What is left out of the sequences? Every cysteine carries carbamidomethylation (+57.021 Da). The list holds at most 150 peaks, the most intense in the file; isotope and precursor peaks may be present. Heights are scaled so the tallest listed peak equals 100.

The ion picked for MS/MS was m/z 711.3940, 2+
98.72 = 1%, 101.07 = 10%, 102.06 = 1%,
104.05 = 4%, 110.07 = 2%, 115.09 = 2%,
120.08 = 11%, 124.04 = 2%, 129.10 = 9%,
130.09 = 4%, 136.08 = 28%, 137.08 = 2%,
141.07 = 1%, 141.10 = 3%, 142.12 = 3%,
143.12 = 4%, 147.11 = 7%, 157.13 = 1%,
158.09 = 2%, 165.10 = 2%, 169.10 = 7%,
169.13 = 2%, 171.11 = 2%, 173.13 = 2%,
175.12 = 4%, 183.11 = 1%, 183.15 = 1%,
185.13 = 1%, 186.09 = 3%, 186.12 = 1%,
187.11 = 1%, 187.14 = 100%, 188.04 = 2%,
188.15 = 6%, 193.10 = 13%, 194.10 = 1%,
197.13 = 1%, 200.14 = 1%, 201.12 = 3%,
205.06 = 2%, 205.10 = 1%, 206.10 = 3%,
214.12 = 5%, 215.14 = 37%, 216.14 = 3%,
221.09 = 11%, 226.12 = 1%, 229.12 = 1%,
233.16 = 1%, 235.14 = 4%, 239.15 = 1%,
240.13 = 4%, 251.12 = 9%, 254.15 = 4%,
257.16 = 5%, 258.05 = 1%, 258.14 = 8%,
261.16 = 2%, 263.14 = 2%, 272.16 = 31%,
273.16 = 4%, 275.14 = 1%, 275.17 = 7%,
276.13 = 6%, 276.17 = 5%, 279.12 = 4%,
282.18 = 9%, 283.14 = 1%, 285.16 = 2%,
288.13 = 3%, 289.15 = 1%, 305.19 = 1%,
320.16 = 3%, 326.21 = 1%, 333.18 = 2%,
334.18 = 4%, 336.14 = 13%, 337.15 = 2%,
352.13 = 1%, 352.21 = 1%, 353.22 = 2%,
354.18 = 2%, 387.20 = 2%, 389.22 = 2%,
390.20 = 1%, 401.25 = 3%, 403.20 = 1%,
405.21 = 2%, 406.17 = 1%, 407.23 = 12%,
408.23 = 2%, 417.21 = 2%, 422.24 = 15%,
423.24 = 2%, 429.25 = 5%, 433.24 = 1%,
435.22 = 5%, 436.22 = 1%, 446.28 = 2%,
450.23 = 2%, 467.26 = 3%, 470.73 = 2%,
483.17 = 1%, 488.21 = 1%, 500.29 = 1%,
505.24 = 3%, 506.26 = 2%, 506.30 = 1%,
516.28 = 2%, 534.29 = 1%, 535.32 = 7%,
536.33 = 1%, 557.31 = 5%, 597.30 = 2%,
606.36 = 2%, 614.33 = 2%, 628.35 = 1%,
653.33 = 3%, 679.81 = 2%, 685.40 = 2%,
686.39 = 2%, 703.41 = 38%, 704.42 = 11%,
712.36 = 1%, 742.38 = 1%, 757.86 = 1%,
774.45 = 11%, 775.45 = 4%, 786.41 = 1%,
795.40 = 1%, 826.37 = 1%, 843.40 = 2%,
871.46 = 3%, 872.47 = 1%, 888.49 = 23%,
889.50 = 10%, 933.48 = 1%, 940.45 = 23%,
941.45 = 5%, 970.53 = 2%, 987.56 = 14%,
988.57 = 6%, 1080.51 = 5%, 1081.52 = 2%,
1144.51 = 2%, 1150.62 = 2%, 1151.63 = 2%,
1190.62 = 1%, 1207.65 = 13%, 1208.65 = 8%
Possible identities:
1) TLGYVNAPALFQK: near certain
Chemical formula: C67H104N16O18
Theoretical neutral mass: 1420.7715 Da
Taxon: Acetivibrio thermocellus
Observed mass: 1420.773 Da
Order not fixed by the main ion series: T1-L2
Fragment assignments: 187.14 is a2+, 703.41 is y6+, 215.14 is b2+, 272.16 is b3+, 136.08 is imm Y, 888.49 is y8+, 422.24 is y3+, 987.56 is y9+, 1207.65 is y11+, 193.10 is int(GY-CO), 407.23 is a4+, 221.09 is int(GY), 704.42 is y6+ M+1, 120.08 is imm F, 774.45 is y7+, 101.07 is imm Q, 889.50 is y8+ M+1, 282.18 is int(PAL), 129.10 is y1-H2O+, 1208.65 is y11+ M+1, 258.14 is y2-NH3+, 535.32 is y4+, 147.11 is y1+, 275.17 is y2+, 169.10 is int(AP), 988.57 is y9+ M+1, 188.15 is a2+ M+1, 276.13 is int(FQ), 214.12 is int(VN), 435.22 is b4+, 557.31 is int(PALFQ), 257.16 is y2-H2O+, 429.25 is int(PALF), 235.14 is int(YV-CO), 143.12 is int(LG-CO), 334.18 is int(LGY), 130.09 is y1-NH3+, 240.13 is int(APA), 775.45 is y7+ M+1, 273.16 is b3+ M+1, 254.15 is b3-H2O+, 186.09 is int(NA), 320.16 is int(GYV), 141.10 is int(AP-CO), 216.14 is b2+ M+1, 871.46 is y8-NH3+, 1150.62 is y10+, 423.24 is y3+ M+1, 261.16 is int(LF), 389.22 is int(LFQ), 171.11 is int(LG), 408.23 is a4+ M+1, 158.09 is int(NA-CO), 353.22 is int(APAL), 285.16 is int(VNA), 417.21 is b4-H2O+, 263.14 is int(YV), 606.36 is y5+, 405.21 is y3-NH3+, 354.18 is int(NAPA), 137.08 is imm Y M+1, 1151.63 is y10+ M+1, 516.28 is b5-H2O+, 686.39 is y6-NH3+, 970.53 is y9-NH3+, 872.47 is y8-NH3+ M+1, 233.16 is int(LF-CO), 197.13 is b2-H2O+, 536.33 is y4+ M+1, 352.21 is y6++, 186.12 is int(VN-CO), 283.14 is int(NAP), 506.30 is a5+, 534.29 is b5+, 185.13 is int(AL), 1190.62 is y11-NH3+, 433.24 is int(LGYV), 436.22 is b4+ M+1, 194.10 is int(GY-CO) M+1, 157.13 is int(AL-CO)

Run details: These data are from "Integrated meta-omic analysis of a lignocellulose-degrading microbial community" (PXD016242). Experimental condition: organism: SEM1b microbial consortium (Ruminiclostridium thermocellum, Coprothermobacter proteolyticus, Methanothermobacter thermautotrophicus and others); material: cells from culture; medium: spruce cellulose medium; time: 13 h. The proteins were cleaved with trypsin. Fragment spectra were generated by HCD and measured on Q Exactive.